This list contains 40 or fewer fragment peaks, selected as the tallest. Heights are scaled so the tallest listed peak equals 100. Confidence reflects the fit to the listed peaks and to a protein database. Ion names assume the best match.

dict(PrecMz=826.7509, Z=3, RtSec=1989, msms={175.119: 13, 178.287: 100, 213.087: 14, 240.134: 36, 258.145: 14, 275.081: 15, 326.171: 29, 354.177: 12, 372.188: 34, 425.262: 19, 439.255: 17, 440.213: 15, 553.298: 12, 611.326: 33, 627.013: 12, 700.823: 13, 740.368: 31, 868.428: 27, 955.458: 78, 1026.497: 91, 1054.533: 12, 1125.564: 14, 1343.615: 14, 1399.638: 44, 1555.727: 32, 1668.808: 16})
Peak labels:
y9	1026.497
y8	955.458
y13	1399.638
b2-H2O	240.134
b3	372.188
y5	611.326
y15	1555.727
y6	740.368
PDL internal	326.171
y7	868.428
y3	425.262
PDLI internal	439.255
y16	1668.808
NPDL internal	440.213
GGC[+57.0215] internal	275.081
b2	258.145
PD internal	213.087
y10	1125.564
y1	175.119
b3-H2O	354.177
Peptide call: EKNPDLIIGVGGC[+57.0215]VASQEGEHIR
Conf.: 99%
Also possible: -
Modified residues: carbamidomethylation on C13 | Formula: C104H172N32O36S | Matched intensity: 78% | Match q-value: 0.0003 | From protein: tRNA-2-methylthio-N(6)-dimethylallyladenosine synthase (miaB, P0AEI3) | Protein positions: 71-93 | Protein's organism: Escherichia coli | Neutral mass: 2477.231 Da | Order not shown by the fragments: E1-K2, P4-I7, G9-V10, G11-C13, G19-E20, H21-I22

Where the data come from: The sample derives from Escherichia coli. Proteolytic enzyme: trypsin. Source instrument: Orbitrap Fusion Lumos.